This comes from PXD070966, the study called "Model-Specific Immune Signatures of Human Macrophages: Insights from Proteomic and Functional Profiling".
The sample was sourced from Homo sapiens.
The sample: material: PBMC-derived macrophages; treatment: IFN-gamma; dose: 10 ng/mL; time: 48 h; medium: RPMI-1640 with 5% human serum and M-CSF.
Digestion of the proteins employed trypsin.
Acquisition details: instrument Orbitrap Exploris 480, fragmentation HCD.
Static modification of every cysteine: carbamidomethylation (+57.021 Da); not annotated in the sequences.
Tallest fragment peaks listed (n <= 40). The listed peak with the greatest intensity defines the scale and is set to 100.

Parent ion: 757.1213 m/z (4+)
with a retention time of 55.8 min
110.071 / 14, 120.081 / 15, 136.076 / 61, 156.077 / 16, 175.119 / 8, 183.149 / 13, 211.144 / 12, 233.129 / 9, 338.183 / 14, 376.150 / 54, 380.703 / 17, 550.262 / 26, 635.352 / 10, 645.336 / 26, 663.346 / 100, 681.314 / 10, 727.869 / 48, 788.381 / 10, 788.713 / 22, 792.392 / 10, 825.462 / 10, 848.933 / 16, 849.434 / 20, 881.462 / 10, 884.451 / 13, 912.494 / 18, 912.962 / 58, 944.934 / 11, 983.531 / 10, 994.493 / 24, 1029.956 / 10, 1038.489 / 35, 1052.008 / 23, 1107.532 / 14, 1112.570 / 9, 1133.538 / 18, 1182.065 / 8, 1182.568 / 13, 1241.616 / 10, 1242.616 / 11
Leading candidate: HSLPDLPYDYGALEPHINAQIM[Oxidation]QLHH, fairly confident, 90%; else HSLPDLPYDYGALEPHINAQIMQLH[Oxidation]H, doubtful, 10%
Elemental formula: C136H201N37O40S | Calculated monoisotopic mass: 3024.4552 Da | Matched intensity: 84% | Backbone bonds with an ion: 15 of 25 | Protein: Superoxide dismutase [Mn], mitochondrial (SOD2, P04179) | Location: 26-51 | Taxon: Homo sapiens | Observed mass: 3024.456 Da | Peptide ends: one end was not made by the enzyme | Order taken from the database: H1-L3, P4-D5, P15-I17, N18-I21, M22-Q23, L24-H25
Ion assignments, assuming the first: immonium H = 110.07, y(3)³⁺ = 136.08, y(1) = 156.08, int. LP-CO = 183.15, int. LP = 211.14, b(3) = 338.18, int. PYD = 376.15, b(7)²⁺ = 380.70, b(5) = 550.26, a(6) = 635.35, b(6)-H2O = 645.34, b(6) = 663.35, y(5) = 681.31, y(12)²⁺ = 727.87, y(20)³⁺ = 788.38, y(20)³⁺ 13C = 788.71, y(13)²⁺ = 792.39, y(14)²⁺ = 848.93, y(14)²⁺ 13C = 849.43, y(15)²⁺ = 884.45, y(16)²⁺ = 912.96, y(17)²⁺ = 994.49, b(9) = 1038.49, y(18)²⁺ = 1052.01, y(9) = 1107.53, y(19)²⁺ = 1133.54, y(20)²⁺ = 1182.07, y(20)²⁺ 13C = 1182.57